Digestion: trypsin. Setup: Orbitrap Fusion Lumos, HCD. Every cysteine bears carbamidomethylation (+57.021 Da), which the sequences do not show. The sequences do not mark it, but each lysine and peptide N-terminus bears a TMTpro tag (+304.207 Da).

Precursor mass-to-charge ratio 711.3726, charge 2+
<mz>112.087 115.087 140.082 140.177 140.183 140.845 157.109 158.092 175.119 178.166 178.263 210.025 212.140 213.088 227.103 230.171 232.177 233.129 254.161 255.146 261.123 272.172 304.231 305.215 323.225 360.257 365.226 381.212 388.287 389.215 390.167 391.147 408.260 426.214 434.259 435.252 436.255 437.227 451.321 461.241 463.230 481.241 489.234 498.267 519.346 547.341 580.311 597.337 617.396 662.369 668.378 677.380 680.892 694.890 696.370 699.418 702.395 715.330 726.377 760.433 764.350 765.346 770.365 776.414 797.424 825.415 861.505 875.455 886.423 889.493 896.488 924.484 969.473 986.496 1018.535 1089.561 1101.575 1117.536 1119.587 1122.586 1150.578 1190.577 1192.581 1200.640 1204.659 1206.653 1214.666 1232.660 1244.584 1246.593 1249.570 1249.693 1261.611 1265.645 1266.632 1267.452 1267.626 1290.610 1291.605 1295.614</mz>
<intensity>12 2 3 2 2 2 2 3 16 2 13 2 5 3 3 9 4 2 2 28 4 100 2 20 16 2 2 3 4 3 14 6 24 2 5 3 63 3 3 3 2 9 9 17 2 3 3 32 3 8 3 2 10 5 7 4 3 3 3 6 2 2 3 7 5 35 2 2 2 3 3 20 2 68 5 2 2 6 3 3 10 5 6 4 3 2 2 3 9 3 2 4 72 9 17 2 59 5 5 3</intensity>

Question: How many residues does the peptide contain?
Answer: Length: 9 residues.

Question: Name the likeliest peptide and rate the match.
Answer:
* MPYEVPEPR (prob. 0.99)

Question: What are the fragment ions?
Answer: y2 272.172; y8 986.496; b1 436.255; b4 825.415; y5 597.337; y2-NH3 255.146; a1 408.260; tag ion 305.215; b5 924.484; y4 498.267; y1 175.119; int PYE 390.167; immonium R-NH3 112.087; b7 1150.578; int PYEV 489.234; y4-NH3 481.241; b3 696.370; a4 797.424; int PY 261.123; int PE 227.103; int PYEVPE 715.330; y6 726.377; y1-NH3 158.092; y5-NH3 580.311; a7 1122.586; a5 896.488; a3 668.378; int PY-CO 233.129; y2-H2O 254.161; y8-NH3 969.473; y1-H2O 157.109

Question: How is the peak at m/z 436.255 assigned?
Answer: The peak at m/z 436.255 is b1: the first residue (M), charge 1+.

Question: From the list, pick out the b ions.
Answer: b1, b3, b4, b5 and b7.

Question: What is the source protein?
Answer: Titin (Ttn, A2ASS6), residues 33758 to 33766.

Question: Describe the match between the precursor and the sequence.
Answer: theoretical_mz=711.3745; error=-2.7 ppm.